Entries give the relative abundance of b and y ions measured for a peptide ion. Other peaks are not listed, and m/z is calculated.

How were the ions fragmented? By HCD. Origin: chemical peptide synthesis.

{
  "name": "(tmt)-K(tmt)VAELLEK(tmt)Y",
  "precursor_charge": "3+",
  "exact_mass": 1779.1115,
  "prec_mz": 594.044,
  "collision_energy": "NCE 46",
  "MZ": [443.792,886.576,500.334,539.339,587.428,379.270,294.218,343.752,668.382,781.466,757.534,999.660,686.497,894.550,556.876,1094.630,621.397,1112.744,1023.592,1241.787,1193.698,182.081],
  "rel_int": [1000,510,390,380,360,340,290,270,260,240,200,200,180,110,100,90,70,70,60,60,50,30],
  "ann": ["b4²⁺","b4","b5²⁺","y2","b1","b3²⁺","b1²⁺","b2²⁺","y3","y4","b3","b5","b2","y5","b6²⁺","y7","b7²⁺","b6","y6","b7","y8","y1"]
}

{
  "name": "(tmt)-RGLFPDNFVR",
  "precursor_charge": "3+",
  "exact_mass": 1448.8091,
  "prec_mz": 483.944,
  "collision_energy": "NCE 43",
  "MZ": [458.266,175.119,535.299,515.288,747.378,650.326,222.150,352.226,193.639,421.256,274.187,374.193,556.377,278.692,915.525,400.753,703.445,386.271,443.293,1029.568,588.822,894.447,1064.552],
  "rel_int": [1000,780,660,610,330,280,250,230,140,120,110,110,110,90,80,70,70,60,60,60,40,30,20],
  "ann": ["b6²⁺","y1","y4","b7²⁺","y6","y5","b2²⁺","b4²⁺","b1²⁺","y3","y2","y6²⁺","b3","b3²⁺","b6","b5²⁺","b4","b1","b2","b7","b8²⁺","y7","y9"]
}

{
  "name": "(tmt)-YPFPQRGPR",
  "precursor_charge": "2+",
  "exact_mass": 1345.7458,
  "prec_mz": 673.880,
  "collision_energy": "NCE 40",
  "MZ": [393.234,954.527,637.355,329.193,175.119,477.767,710.406,490.286,272.172,862.466,509.787,355.706,485.294,1018.567,1075.589,429.241,857.474,586.824,613.353],
  "rel_int": [1000,520,380,250,220,200,160,100,90,90,80,60,50,50,50,40,40,30,30],
  "ann": ["b1","y8","b3","y3","y1","y8²⁺","y6","b2","y2","b5","b6²⁺","y6²⁺","y4","b6","b7","y7²⁺","y7","b8²⁺","y5"]
}

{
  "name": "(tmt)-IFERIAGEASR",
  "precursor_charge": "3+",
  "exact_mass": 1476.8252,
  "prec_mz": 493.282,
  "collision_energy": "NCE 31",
  "MZ": [573.329,652.364,430.241,519.252,175.119,590.289,388.237,703.373,608.848,619.365,333.188,490.323,568.296,343.254,480.297,508.808,295.648],
  "rel_int": [1000,961,923,904,846,846,827,635,577,519,500,385,327,231,192,115,96],
  "ann": ["b8²⁺","b10²⁺","y8²⁺","y5","y1","y6","b4²⁺","y7","b9²⁺","b3","y3","b2","y10²⁺","b1","b6²⁺","b7²⁺","y6²⁺"]
}

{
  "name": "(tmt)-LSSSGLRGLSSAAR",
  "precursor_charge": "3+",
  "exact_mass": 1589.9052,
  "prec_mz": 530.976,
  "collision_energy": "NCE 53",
  "MZ": [175.119,661.363,343.254,604.341,430.286,491.257,517.318,404.225,317.193,246.156,774.456,465.782,494.293,817.464,1074.601],
  "rel_int": [1000,650,360,290,260,220,190,140,100,70,70,50,40,40,20],
  "ann": ["y1","y7","b1","y6","b2","y5","b3","y4","y3","y2","b6","b7²⁺","b8²⁺","y8","y11"]
}

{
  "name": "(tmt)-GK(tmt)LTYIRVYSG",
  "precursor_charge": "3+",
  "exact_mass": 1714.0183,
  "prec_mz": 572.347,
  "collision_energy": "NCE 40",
  "MZ": [511.326,429.794,567.868,163.071,379.270,322.728,958.499,857.452,1071.583,287.192,326.135,581.304,694.388,714.924],
  "rel_int": [1000,515,500,221,162,147,118,103,103,74,74,74,74,44],
  "ann": ["b5²⁺","b4²⁺","b6²⁺","y2","b3²⁺","b2²⁺","y8","y7","y9","b1","y3","y5","y6","y10²⁺"]
}

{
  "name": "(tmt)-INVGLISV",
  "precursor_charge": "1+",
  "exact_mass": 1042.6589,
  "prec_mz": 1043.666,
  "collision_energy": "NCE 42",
  "MZ": [457.297,343.254,613.387,556.366,726.471,205.118,839.555],
  "rel_int": [1000,660,600,230,100,30,10],
  "ann": ["b2","b1","b4","b3","b5","y2","b6"]
}